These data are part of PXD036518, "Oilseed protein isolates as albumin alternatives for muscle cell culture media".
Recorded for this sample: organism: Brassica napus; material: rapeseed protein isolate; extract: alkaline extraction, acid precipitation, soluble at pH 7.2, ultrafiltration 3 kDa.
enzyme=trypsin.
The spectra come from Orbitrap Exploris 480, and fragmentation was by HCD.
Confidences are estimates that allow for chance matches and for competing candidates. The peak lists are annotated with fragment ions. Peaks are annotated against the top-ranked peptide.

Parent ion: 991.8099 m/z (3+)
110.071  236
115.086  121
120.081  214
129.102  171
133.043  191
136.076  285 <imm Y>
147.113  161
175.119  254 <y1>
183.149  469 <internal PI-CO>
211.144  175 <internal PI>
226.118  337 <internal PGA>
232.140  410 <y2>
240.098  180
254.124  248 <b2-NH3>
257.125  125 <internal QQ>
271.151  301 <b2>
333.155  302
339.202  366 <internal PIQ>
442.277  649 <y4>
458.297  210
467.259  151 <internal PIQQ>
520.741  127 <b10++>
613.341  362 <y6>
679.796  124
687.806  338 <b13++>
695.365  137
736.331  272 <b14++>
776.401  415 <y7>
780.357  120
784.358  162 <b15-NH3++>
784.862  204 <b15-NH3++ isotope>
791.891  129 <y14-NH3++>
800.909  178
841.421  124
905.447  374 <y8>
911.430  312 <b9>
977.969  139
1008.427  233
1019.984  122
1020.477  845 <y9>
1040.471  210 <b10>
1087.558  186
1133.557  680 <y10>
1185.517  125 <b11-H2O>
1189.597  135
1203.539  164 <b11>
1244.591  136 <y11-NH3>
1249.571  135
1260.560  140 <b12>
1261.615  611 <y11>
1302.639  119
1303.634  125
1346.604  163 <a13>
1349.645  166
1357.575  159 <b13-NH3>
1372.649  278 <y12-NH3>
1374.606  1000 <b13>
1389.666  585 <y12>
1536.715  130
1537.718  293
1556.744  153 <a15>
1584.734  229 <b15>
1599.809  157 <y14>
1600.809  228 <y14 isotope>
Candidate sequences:
- NRPGAQATDEYGNPIQQLDEYGNPIGR (high, 99%)
Calculated monoisotopic mass: 2972.4013 Da; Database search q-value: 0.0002; Order taken from the database: N1-R2, P3-D9, G22-N23, P24-I25